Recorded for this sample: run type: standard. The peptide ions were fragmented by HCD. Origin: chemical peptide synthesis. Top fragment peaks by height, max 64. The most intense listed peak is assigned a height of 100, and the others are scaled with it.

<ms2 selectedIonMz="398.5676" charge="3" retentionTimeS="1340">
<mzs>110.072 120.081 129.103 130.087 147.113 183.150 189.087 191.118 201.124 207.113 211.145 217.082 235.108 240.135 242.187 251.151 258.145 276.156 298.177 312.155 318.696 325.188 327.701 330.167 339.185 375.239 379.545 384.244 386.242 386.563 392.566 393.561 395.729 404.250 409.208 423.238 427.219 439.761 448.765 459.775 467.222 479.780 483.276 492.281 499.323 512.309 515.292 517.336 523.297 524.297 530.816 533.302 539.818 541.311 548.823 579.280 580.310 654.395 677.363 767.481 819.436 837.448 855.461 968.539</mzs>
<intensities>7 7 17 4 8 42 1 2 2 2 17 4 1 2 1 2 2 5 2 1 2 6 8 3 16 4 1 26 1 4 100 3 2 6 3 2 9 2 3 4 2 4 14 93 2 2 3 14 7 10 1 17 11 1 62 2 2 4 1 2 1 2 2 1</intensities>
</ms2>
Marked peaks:
147.11	y1 +K
276.16	y2 +E
404.25	y3 +K
517.34	y4 +L
654.40	y5 +H
327.70	y5++
767.48	y6 +L
384.24	y6++
448.77	y7++ +E
492.28	y8++ +S
548.82	y9++ +L
211.15	b2 +PL
298.18	b3 +S
427.22	b4 +E
677.36	b6 +LH
339.19	b6++
395.73	b7++ +L
459.78	b8++ +K
524.30	b9++ +E
129.10	y1-H2O
130.09	y1-NH3
258.15	y2-H2O
386.24	y3-H2O
499.32	y4-H2O
318.70	y5-H2O++
375.24	y6-H2O++
439.76	y7-H2O++
483.28	y8-H2O++
539.82	y9-H2O++
409.21	b4-H2O
515.29	b9-H2O++
183.15	a2
392.57	prec-H2O+++
189.09	internal SE-CO
201.12	internal LS
217.08	internal SE
242.19	internal LK
251.15	internal LH
312.16	internal LSE-H2O
330.17	internal LSE
110.07	immonium H
Peptide matches: {"PLSELHLKEK": "99%"}
Calculated monoisotopic mass: 1192.6816 Da
Precursor error: -0.5 ppm
Intensity explained: 88%
Bonds covered: 9 of 9
Measured neutral mass: 1192.681 Da